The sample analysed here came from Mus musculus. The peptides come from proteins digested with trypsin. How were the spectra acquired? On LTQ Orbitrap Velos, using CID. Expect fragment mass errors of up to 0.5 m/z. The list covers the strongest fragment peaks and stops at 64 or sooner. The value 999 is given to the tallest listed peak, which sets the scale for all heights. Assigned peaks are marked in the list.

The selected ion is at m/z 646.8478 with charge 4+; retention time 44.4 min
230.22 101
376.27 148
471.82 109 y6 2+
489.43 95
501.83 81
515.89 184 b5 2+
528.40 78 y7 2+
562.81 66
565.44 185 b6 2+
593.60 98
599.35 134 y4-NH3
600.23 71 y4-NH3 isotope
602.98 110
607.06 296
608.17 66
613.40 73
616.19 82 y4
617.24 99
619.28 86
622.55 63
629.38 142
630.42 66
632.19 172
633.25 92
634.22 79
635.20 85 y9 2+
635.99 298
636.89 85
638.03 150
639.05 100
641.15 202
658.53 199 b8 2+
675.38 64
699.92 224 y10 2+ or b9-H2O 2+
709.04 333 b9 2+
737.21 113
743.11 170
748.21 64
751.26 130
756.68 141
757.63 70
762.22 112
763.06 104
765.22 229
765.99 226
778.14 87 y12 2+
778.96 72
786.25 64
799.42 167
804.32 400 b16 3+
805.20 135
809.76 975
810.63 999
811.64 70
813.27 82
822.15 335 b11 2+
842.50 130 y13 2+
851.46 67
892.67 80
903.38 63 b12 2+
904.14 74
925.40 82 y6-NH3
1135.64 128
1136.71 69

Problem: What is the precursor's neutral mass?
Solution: The m/z less the proton mass (1.00728), all multiplied by 4, is 2583.362 Da.

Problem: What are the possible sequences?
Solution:
- (tmt)-EQGK(tmt)EVGETLLYYGC(nem)RR, probability 99%

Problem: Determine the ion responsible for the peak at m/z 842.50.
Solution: m/z 842.50 is assigned as y13 2+, that is, the last 13 residues (EVGETLLYYGCRR), charge 2+.